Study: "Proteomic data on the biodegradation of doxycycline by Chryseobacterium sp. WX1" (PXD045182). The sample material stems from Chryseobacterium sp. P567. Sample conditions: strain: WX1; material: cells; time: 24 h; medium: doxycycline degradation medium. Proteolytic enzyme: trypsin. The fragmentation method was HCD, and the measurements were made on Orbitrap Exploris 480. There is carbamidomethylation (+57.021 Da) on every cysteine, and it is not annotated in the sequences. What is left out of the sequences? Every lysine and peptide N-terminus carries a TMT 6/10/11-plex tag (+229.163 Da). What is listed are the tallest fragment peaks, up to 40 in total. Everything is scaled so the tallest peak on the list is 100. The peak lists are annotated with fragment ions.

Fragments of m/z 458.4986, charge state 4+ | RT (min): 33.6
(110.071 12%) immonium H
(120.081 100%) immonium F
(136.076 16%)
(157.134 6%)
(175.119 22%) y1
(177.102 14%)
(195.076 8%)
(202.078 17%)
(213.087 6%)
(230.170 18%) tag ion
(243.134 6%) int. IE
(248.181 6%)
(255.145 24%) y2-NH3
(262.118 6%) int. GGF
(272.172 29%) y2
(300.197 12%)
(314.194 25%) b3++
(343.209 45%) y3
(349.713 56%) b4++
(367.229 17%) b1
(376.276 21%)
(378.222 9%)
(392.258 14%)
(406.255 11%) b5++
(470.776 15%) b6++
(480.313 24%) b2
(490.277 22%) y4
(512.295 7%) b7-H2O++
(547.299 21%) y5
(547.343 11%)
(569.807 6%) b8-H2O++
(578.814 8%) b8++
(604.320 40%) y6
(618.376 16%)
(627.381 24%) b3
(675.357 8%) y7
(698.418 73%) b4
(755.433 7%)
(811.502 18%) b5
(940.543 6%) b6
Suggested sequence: HLFAIETDAGGFAPR
Assignment confidence: 99%
Modifications: only the fixed ones; Elemental formula: C81[13C]4H128N21[15N]O23; Monoisotopic mass: 1829.9627 Da; Mass error: +1.4 ppm; Explained intensity: 80%; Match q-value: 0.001; Precursor neutral mass: 1829.965 Da; Residues whose order the peaks leave open: T7-D8